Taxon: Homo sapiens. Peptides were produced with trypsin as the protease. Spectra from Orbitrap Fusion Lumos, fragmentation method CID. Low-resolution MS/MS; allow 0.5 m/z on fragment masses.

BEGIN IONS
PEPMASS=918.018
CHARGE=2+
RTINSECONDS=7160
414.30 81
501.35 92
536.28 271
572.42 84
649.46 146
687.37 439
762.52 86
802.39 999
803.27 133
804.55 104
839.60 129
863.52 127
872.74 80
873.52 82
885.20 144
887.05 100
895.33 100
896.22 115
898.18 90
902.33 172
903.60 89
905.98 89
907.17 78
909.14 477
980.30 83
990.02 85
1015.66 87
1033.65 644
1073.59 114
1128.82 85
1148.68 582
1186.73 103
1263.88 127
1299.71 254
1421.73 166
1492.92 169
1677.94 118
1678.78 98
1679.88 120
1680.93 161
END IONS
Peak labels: y2 536.28; y3 649.46; y4 762.52; y5 863.52; y7 1033.65; y8 1148.68; y9 1263.88; y11 1421.73; y12 1492.92; b2 414.30; b3 501.35; b4 572.42; b5 687.37; b6 802.39; b9 1073.59; b10 1186.73; b11 1299.71; y6-NH3 903.60; y7-H2O 1015.66; parent-H2O^2 909.14; b6 13C 803.27
Proposed peptide: (+229.16)-LASADDIGTLIC(+57.02)K(+229.16)
Estimated confidence: very high, 99%
Molecular formula: C74[13C]8H141N17[15N]2O25S; Calculated mass: 1834.0276 Da; Explained intensity: 72%; Backbone bonds with an ion: 10 of 12; Taxon: Homo sapiens; Measured neutral mass: 1834.021 Da; Residues the ladder does not order: I7-G8, C12-K13